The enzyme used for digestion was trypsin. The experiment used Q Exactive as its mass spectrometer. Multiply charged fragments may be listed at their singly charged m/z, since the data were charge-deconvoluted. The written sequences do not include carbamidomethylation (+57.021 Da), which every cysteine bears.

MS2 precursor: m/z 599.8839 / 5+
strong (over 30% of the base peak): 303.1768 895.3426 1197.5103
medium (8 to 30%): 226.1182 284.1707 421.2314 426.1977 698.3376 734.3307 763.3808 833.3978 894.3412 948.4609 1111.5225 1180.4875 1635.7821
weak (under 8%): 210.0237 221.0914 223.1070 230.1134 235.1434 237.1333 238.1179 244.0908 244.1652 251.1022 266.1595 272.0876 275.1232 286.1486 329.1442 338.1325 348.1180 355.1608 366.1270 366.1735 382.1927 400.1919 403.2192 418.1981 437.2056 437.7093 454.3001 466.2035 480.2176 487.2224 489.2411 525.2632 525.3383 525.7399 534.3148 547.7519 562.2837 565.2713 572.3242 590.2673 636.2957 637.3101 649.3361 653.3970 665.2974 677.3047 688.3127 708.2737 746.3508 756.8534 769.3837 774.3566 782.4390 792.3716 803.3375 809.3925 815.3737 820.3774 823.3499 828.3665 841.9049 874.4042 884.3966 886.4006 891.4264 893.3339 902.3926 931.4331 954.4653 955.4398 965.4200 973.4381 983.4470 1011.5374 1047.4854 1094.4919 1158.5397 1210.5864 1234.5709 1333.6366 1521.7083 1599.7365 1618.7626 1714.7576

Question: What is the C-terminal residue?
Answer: Lysine (K).

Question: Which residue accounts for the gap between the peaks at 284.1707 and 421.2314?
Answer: A residue mass of 137.0589, that of histidine (H), matches the observed gap of 137.0607.

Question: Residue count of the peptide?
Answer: The peptide is 28 residues long.

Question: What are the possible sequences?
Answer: N[Deamidated]SSYVHGGVDASGKPQEAVYGQNDIHHK (95%)

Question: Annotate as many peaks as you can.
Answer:
y2: 284.1707
y3: 421.2314
y4: 534.3148
y5: 649.3361
y6: 763.3808
y6++: 382.1927
y7: 891.4264
y8: 948.4609
y9: 1111.5225
y10: 1210.5864
y14: 1635.7821
y17++: 954.4653
y19++: 1047.4854
b8: 803.3375
b9: 902.3926
b17: 1714.7576
y2-H2O: 266.1595
y3-H2O: 403.2192
y6-NH3: 746.3508
y7-NH3: 874.4042
y7-NH3++: 437.7093
y8-NH3: 931.4331
y9-NH3: 1094.4919
y9-NH3++: 547.7519
y13-NH3: 1521.7083
y14-NH3: 1618.7626
y14-H2O++: 809.3925
b3-H2O: 272.0876
b9-H2O: 884.3966
int(QEA): 329.1442
int(SSY): 338.1325
int(PQE): 355.1608
int(DIH): 366.1735
int(PQEA): 426.1977
int(NDIH): 480.2176
int(PQEAV): 525.2632

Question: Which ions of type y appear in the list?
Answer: y2, y3, y4, y5, y6, y7, y8, y9, y10, y14, y17 and y19.